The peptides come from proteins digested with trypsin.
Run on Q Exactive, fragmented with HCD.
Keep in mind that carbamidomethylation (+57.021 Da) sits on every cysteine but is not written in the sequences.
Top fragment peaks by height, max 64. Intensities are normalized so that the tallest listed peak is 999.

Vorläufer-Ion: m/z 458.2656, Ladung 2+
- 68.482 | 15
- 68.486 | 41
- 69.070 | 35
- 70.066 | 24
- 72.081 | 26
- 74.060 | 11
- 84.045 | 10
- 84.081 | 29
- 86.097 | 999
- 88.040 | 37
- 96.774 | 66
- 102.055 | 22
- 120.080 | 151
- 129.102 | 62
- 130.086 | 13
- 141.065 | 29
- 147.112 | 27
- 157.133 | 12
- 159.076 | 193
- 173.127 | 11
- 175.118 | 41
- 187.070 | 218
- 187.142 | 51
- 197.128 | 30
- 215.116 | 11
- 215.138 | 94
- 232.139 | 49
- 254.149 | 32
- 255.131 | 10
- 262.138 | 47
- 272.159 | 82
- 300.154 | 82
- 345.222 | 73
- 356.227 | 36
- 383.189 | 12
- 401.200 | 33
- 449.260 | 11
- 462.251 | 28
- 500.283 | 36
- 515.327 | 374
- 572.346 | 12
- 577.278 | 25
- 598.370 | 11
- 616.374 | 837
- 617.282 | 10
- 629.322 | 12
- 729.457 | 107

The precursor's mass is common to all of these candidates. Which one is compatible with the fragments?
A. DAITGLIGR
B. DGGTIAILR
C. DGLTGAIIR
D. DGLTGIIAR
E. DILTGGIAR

A - DAITGLIGR. Totals of matched b and y ions: 9 for A, 1 for B, 1 for C, 1 for D and 1 for E.

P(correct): 99%
Peak labels:
74.06 immonium T
86.10 immonium L/I
88.04 a1
159.08 a2
175.12 y1
187.07 b2
187.14 IT-CO internal
197.13 IT-H2O internal
215.14 IT internal
232.14 y2
272.16 a3
300.15 b3
345.22 y3
356.23 y7-H2O²⁺
383.19 b4-H2O
401.20 b4
449.26 prec-H2O²⁺
515.33 y5
598.37 y6-H2O
616.37 y6
729.46 y7